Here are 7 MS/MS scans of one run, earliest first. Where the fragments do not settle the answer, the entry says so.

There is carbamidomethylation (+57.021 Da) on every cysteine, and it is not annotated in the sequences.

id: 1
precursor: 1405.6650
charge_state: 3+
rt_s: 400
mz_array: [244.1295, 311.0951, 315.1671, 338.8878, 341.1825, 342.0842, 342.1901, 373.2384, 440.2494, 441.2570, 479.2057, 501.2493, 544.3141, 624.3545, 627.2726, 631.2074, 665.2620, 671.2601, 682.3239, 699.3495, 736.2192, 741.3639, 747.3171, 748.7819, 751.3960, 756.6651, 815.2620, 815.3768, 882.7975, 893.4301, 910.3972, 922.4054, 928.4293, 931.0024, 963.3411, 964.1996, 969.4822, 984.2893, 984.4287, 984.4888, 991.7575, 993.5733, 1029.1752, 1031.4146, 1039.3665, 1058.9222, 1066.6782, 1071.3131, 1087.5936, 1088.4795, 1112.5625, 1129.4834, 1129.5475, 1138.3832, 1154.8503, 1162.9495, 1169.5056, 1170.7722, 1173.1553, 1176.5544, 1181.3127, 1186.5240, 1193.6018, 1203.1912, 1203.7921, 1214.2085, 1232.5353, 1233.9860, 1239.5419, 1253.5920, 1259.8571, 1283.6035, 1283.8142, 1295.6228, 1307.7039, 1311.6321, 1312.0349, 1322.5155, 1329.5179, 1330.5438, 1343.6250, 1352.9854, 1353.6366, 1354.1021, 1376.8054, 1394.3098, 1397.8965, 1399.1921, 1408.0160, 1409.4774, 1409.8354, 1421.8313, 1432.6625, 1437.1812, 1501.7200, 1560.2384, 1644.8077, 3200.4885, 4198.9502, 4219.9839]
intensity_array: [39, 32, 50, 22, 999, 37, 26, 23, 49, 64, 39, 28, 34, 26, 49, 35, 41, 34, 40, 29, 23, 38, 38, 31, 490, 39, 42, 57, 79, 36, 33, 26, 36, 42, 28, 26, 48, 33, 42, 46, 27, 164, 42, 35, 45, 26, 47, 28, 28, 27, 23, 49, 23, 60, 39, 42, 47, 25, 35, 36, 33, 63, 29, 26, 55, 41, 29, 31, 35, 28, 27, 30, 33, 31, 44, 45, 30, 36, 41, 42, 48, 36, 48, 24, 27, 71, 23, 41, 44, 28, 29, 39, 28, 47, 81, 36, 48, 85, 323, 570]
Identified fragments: 244.13 [b3] | 315.17 [b4] | 341.18 [y3] | 440.25 [y4] | 682.32 [y6-NH3] | 699.35 [y6] | 910.40 [y8-H2O] | 928.43 [y8] | 969.48 [b10] | 1343.63 [y12] | 1353.64 [b13] | 3200.49 [b28]
Proposed peptide: AATAAAQQQQQQQQQQQQQQQQHQTQSISNDMQVPPQ
Confidence in the match: good
Other candidates: none
Molecular formula: C169H272N60O65S; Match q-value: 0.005; Precursor neutral mass: 4213.973 Da

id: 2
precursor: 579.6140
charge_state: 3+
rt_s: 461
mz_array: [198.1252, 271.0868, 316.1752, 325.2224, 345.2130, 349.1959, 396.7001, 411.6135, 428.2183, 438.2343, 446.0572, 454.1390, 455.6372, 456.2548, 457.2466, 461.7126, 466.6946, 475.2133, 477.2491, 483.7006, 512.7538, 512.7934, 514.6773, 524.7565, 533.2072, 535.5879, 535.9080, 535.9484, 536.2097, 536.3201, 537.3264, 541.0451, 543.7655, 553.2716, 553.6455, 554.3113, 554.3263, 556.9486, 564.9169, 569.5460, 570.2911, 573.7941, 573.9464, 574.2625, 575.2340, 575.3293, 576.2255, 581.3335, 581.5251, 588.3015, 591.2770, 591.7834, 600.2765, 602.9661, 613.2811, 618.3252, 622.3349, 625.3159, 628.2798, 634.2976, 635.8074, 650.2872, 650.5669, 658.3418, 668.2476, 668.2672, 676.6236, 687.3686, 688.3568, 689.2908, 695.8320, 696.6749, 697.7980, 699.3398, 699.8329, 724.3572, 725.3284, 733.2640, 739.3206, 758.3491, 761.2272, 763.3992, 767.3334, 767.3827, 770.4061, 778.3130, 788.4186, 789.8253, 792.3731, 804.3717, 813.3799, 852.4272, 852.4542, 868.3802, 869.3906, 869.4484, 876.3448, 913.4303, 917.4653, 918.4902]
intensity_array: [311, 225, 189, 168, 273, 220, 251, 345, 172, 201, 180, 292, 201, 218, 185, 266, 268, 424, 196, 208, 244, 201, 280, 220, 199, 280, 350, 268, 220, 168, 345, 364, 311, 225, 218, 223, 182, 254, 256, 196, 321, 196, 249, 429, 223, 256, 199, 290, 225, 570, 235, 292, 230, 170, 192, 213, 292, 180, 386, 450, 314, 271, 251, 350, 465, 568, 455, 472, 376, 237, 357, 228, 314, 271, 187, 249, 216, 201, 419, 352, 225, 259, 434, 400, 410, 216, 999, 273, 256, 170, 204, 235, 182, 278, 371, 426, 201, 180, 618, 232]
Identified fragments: 325.22 [b3-H3PO4] | 345.21 [y3] | 466.69 [b7-NH3^2+] | 475.21 [b7^2+] | 536.32 [b5-H3PO4] | 543.77 [y9-NH3^2+] | 570.29 [y5-H2O] | 573.95 [parent-NH3^3+] | 588.30 [y5] | 634.30 [b5] | 687.37 [y6] | 699.34 [y12-H3PO4^2+] | 739.32 [y12-H2O^2+] | 770.41 [y7-H2O] | 788.42 [y7] | 917.47 [y8]
Proposed peptide: LKT(+79.97)PNWETVNETPK
Confidence in the match: firm
Other candidates: none
Molecular formula: C74H118N19O27P; Precursor neutral mass: 1735.820 Da

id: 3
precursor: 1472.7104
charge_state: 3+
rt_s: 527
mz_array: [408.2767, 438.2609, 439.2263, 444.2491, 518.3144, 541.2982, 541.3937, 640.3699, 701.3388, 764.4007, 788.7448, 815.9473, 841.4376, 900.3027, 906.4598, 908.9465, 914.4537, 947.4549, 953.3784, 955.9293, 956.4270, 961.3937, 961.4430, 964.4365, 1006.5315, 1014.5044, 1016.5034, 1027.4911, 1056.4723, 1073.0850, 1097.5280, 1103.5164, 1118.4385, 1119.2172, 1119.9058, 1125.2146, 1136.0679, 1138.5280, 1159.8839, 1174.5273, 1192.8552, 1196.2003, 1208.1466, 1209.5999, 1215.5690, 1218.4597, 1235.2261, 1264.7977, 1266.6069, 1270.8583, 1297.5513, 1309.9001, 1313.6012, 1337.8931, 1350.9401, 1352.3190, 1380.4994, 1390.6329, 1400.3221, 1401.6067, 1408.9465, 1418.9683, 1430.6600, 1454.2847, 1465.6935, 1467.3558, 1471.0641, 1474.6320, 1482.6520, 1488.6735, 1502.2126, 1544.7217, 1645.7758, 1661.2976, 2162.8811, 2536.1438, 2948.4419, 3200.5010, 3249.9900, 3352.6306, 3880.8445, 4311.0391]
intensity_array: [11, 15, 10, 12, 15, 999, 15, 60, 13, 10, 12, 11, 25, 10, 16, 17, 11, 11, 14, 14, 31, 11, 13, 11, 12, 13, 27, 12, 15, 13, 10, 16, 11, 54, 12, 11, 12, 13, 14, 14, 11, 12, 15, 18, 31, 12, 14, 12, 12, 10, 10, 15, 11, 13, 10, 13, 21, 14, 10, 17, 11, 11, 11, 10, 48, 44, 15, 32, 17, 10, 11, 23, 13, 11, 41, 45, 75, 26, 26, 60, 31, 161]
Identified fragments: 439.23 [b6-H2O] | 444.25 [y4] | 541.30 [y5] | 640.37 [y6] | 1014.50 [y9] | 1097.53 [b11] | 1138.53 [y20-H2O^2+] | 1215.57 [y11] | 1266.61 [y22-H2O^2+] | 1313.60 [b23-NH3^2+] | 3200.50 [b28]
Proposed peptide: AATAAAQQQQQQQQQQQQQQQQHQTQSISNDMQVPPQIS with an M+1 precursor
Confidence in the match: speculative
Other candidates: AATAAAQQQQQQQQQQQQQQQQHQTQ(+0.98)SISNDMQVPPQIS (speculative)
The extra dalton could be deamidation or an isotope peak.
Precursor neutral mass: 4415.109 Da (M+1 peak)

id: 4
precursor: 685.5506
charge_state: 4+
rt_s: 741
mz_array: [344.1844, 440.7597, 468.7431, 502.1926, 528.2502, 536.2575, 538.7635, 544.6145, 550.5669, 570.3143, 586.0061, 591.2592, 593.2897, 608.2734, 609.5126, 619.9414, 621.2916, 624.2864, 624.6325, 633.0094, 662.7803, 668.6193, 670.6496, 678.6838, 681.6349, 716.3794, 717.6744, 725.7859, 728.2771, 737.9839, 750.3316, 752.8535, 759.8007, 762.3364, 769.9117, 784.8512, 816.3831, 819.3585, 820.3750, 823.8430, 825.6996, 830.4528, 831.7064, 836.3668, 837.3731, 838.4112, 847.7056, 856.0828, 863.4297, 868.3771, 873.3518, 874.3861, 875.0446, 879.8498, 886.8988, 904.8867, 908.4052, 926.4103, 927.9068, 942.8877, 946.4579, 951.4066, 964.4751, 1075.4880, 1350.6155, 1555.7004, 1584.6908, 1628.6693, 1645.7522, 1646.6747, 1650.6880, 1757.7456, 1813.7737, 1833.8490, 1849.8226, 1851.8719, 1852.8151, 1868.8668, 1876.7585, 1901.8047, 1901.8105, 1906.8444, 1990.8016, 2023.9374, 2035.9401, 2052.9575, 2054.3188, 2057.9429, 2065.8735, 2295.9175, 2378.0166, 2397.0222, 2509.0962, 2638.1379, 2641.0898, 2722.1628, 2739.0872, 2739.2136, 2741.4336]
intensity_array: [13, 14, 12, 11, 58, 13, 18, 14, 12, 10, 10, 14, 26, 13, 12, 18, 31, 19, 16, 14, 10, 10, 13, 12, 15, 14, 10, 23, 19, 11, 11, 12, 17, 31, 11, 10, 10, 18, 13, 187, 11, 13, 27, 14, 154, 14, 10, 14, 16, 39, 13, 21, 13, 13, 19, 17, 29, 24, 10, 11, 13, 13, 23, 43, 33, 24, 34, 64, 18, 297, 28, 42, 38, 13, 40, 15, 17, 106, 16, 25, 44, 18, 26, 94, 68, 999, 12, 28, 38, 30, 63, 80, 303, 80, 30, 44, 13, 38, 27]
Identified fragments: 344.18 [b3] | 528.25 [y4] | 593.29 [a5] | 621.29 [b5] | 725.79 [y12^2+] | 820.38 [y6-H2O] | 823.84 [y14^2+] | 863.43 [b7] | 879.85 [y15-NH3^2+] | 942.89 [b17-NH3^2+] | 946.46 [b8-H2O] | 951.41 [b17^2+] | 964.48 [b8] | 1555.70 [b13] | 1628.67 [y14-H2O] | 1646.67 [y14] | 1757.75 [b15] | 1876.76 [y16] | 1901.81 [b17] | 1990.80 [y17] | 2378.02 [y20-H2O] | 2509.10 [y21] | 2638.14 [y22]
Proposed peptide: TELNYKNTEPVLDSDGSYFMYSK and a calcium ion in place of two protons (+37.947 Da), position not fixed by the fragments
Confidence in the match: good
Other candidates: none
Precursor neutral mass: 2738.173 Da

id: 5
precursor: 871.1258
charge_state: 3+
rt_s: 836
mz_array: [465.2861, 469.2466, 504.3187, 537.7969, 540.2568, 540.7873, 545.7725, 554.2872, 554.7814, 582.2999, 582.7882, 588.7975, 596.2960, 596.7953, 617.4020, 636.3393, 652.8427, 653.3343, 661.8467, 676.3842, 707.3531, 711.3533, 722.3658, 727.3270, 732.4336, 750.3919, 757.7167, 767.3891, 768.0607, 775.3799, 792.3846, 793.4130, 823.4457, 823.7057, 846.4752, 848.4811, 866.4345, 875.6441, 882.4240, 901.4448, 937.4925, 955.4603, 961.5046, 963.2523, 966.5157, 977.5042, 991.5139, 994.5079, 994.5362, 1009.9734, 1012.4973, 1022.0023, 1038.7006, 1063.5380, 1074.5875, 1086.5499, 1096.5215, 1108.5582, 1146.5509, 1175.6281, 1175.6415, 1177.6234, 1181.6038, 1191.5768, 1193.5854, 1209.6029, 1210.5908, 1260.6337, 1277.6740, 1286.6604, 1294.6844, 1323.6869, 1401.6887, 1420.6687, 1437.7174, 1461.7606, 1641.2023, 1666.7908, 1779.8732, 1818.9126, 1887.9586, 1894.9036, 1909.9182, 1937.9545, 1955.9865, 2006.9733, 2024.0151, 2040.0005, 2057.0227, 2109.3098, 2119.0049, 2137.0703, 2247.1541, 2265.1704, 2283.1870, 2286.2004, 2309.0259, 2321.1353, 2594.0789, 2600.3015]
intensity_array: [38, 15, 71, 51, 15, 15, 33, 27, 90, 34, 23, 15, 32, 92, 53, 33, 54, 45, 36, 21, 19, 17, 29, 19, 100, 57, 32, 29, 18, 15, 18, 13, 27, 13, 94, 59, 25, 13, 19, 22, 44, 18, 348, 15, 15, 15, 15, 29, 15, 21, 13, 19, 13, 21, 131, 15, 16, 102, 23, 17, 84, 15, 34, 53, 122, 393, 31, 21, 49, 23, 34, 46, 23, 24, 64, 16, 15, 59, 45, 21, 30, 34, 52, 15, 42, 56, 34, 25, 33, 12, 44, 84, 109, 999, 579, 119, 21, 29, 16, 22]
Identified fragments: none
Proposed peptide: not identified
Precursor neutral mass: 2610.356 Da

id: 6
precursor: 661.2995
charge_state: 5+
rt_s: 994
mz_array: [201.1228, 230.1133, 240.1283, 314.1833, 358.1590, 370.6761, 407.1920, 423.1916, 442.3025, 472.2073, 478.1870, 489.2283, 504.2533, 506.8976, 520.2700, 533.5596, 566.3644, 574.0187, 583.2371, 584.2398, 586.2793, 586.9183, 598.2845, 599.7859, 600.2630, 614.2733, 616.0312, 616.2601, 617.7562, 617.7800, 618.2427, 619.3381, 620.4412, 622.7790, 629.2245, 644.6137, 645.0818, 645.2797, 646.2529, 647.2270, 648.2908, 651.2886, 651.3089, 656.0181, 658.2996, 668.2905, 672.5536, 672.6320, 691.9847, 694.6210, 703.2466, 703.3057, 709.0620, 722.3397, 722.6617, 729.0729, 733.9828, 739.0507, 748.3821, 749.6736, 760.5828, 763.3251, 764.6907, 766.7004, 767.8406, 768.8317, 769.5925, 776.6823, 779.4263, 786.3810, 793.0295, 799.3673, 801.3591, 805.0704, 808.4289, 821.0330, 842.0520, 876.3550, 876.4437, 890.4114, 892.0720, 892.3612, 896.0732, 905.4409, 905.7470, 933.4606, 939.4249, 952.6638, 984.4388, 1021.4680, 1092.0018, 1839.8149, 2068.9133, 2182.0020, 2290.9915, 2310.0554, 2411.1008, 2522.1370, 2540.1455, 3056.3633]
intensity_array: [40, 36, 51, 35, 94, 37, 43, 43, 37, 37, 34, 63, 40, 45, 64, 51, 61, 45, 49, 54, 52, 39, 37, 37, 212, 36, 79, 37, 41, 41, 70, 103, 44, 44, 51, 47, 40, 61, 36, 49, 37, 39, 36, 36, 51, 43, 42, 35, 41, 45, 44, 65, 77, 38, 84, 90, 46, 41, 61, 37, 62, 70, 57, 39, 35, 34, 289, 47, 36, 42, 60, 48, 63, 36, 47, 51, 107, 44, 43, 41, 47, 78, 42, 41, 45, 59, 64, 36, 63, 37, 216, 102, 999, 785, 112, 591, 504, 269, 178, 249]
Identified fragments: 201.12 [a2] | 230.11 [internal TQ] | 358.16 [b3] | 472.21 [b4] | 520.27 [y5] | 583.24 [b5-NH3] | 600.26 [b5] | 619.34 [y6] | 748.38 [y7] | 763.33 [b6] | 876.44 [y8] | 892.36 [b7] | 933.46 [y9] | 984.44 [y18^2+] | 1839.81 [y17] | 2068.91 [y19] | 2182.00 [y20] | 2310.06 [y21] | 2411.10 [y22] | 2522.14 [y23-H2O] | 2540.15 [y23] | 3056.36 [y27-H2O]
Proposed peptide: DIENQYETQITQIEHEVSSSGQEVQSSAK with a calcium ion in place of two protons (+37.947 Da) (unlocalised)
Confidence in the match: good
Other candidates: none
Precursor neutral mass: 3301.461 Da

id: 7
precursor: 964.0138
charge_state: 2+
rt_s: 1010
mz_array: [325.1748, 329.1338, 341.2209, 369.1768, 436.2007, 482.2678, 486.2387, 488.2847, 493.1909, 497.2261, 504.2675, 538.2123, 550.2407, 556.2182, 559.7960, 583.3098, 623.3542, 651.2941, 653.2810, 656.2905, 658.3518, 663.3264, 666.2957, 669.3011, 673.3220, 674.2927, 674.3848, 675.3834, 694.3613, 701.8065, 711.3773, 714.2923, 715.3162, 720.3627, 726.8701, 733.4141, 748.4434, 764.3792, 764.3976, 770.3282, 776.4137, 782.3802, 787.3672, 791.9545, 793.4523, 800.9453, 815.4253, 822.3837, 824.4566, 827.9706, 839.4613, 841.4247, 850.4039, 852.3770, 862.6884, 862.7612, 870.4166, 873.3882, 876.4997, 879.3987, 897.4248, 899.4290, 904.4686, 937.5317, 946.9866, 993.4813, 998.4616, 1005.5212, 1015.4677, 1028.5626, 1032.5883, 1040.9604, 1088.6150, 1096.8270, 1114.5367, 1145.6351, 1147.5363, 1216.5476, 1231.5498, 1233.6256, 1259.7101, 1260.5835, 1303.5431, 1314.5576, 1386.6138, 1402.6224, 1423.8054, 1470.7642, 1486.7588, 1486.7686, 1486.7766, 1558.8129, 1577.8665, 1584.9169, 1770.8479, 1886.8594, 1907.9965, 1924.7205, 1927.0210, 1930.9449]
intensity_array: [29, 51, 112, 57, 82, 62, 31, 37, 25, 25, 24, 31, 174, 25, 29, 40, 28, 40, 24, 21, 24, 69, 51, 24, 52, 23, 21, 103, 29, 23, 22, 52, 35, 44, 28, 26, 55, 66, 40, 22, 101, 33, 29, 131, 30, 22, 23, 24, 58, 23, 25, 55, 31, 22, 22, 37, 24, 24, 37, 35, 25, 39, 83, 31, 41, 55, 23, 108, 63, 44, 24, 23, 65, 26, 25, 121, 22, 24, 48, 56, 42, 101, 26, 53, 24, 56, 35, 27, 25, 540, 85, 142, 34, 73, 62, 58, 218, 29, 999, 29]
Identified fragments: 341.22 [y3] | 488.28 [y4] | 538.21 [b5-H2O] | 556.22 [b5] | 651.29 [b6-H2O] | 669.30 [b6] | 748.44 [y6] | 764.38 [b7-H2O] | 782.38 [b7] | 791.95 [y15^2+] | 822.38 [b8-NH3] | 879.40 [b9-NH3] | 993.48 [b10] | 1088.62 [y10] | 1145.64 [y11] | 1927.02 [parent]
Proposed peptide: CP(+15.99)APNLLGGPSVFIFPPK
Confidence in the match: speculative
Other candidates: none
Precursor neutral mass: 1926.013 Da

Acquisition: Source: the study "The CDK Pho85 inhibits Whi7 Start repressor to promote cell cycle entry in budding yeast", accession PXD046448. Organism of origin: Saccharomyces cerevisiae. Recorded for this sample: genotype: wild type. The digestion used trypsin.